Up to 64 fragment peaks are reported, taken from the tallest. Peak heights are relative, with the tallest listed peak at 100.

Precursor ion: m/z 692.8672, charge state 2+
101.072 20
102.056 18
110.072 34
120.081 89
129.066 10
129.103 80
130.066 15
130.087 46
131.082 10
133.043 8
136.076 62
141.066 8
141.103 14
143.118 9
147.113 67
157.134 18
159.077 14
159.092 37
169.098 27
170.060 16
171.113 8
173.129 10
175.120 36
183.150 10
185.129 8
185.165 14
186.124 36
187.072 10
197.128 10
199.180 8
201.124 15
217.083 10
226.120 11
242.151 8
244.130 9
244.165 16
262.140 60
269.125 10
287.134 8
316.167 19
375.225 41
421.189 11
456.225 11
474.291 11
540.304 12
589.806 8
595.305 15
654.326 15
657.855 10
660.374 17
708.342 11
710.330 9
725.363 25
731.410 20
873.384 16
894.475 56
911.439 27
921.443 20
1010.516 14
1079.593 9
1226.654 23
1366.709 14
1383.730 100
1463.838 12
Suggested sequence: ASFK[Carbamidomethyl]YAWVLDK (prob. 0.90)
PTMs: carbamidomethylation on K4; Molecular formula: C67H97N15O17; Calculated mass: 1383.7187 Da; From protein: Elongation factor 1-alpha 1 (TEF1, P86934); Position in protein: 52-62; Species: Trypanosoma brucei
Ions assigned:
immonium F	120.081
y1-H2O	129.103
y1	147.113
immonium Y	136.076
y2	262.140
y7	894.475
y1-NH3	130.087
y3	375.225
immonium W	159.092
b7	911.439
b6	725.363
y9	1226.654
y6	731.410
y5	660.374
b5	654.326
b8	1010.516
b2	159.077
y8^2	540.304
YAW internal	421.189
b6-NH3	708.342
y4	474.291
b7^2	456.225
a2	131.082
y2-H2O	244.130
y8	1079.593
b2-H2O	141.066

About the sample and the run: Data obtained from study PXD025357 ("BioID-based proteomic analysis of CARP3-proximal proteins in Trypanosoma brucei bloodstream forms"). Sample organism: Trypanosoma brucei. The sample: material: cells; time: bloodstream form. The protease here was trypsin. Tandem mass spectra were obtained on Q Exactive. Where isotope peaks gave a fragment's charge, it was converted to its singly charged m/z.